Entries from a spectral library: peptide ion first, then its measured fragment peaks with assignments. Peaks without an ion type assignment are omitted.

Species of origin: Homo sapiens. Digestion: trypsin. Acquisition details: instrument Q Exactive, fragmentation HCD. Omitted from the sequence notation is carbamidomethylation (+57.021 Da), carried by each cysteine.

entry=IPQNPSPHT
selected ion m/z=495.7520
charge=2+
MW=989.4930
ProductMz;Int.;assignment
877.41;5;y8
780.36;5;y7
652.30;9;y6
538.26;13;y5
486.75;12;parent-H2O 2+
453.24;4;b4
439.21;36;y8 2+
436.23;8;b8 2+
430.70;7;y8-NH3 2+
430.21;5;y8-H2O 2+
354.18;18;y3
340.16;13;int(PQN)
336.16;7;y3-H2O
257.12;9;y2
239.11;6;y2-H2O
183.15;5;a2
110.07;100;imm(H)
Estimated probability: 99%

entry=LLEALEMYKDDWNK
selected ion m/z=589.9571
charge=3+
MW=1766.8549
ProductMz;Int.;assignment
1228.53;4;y9
1099.49;5;y8
968.45;6;y7
827.89;19;y13 2+
771.35;100;y12 2+
762.34;5;y12-H2O 2+
706.83;15;y11 2+
677.29;5;y5
671.31;6;y10 2+
614.76;4;y9 2+
562.26;4;y4
552.26;2;y13 3+
550.25;2;y8 2+
545.23;1;y4-NH3
522.21;2;int(YKDD)
447.24;5;y3
443.21;3;int(EALE)
359.15;2;int(KDD)
356.22;3;b3
314.17;10;int(LEA)
296.16;3;int(LEA-H2O)
292.17;2;int(YK)
261.16;6;y2
261.09;2;int(EM)
244.13;6;y2-NH3
243.13;16;int(LE)
233.09;2;int(EM-CO)
227.17;32;b2
215.14;8;int(LE-CO)
201.09;12;int(EA)
199.18;68;a2
185.13;5;int(AL)
183.08;4;int(EA-H2O)
173.09;7;int(EA-CO)
159.09;9;imm(W)
157.13;7;int(AL-CO)
147.11;8;y1
136.08;9;imm(Y)
130.09;7;y1-NH3
129.10;26;y1-H2O
Estimated probability: 99%

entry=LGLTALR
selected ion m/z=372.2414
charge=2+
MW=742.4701
ProductMz;Int.;assignment
630.39;100;y6
612.38;8;y6-H2O
573.37;40;y5
460.29;66;y4
367.24;15;b4-H2O
363.24;11;parent-H2O 2+
359.24;24;y3
342.22;10;y3-NH3
288.20;8;y2
287.19;15;y5 2+
284.20;6;b3
272.16;7;int(GLT)
271.18;9;y2-NH3
254.15;7;int(GLT-H2O)
215.14;6;int(LT)
197.13;6;int(LT-H2O)
187.14;6;int(LT-CO)
175.12;67;y1
173.09;6;int(TA)
171.11;40;b2
158.09;14;y1-NH3
145.10;6;int(TA-CO)
143.12;24;a2
112.09;6;imm(R-NH3)
Estimated probability: 99%